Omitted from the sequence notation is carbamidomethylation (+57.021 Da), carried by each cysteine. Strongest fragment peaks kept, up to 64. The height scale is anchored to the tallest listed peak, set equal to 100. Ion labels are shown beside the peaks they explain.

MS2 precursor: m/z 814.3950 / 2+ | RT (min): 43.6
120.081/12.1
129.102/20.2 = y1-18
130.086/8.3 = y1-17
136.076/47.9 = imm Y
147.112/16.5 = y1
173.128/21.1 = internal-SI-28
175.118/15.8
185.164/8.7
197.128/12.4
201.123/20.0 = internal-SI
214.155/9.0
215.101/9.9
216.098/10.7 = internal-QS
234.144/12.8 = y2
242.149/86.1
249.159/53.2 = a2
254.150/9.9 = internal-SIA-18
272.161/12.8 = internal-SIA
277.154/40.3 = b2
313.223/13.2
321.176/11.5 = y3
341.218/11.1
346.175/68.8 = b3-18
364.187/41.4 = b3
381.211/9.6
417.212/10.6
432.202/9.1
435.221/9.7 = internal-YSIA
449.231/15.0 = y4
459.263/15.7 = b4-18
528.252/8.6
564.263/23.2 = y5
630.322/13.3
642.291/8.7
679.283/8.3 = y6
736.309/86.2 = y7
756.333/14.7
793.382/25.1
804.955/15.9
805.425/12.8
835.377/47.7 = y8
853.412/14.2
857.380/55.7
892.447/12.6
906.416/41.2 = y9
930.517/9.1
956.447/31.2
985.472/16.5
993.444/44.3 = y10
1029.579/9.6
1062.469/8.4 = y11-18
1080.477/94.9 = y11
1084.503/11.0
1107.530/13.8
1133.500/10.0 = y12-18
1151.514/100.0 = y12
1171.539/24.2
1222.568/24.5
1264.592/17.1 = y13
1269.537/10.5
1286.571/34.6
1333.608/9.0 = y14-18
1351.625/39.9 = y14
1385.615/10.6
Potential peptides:
1. LYSIASSAVGDDQSSK (confidence 99%)
PTMs: none; Molecular formula: C68H110N18O28; Calculated mass: 1626.7737 Da; Precursor mass error: +1.1 ppm; Backbone bonds with an ion: 14 of 15

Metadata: Digested with trypsin. Peptides were fragmented with HCD.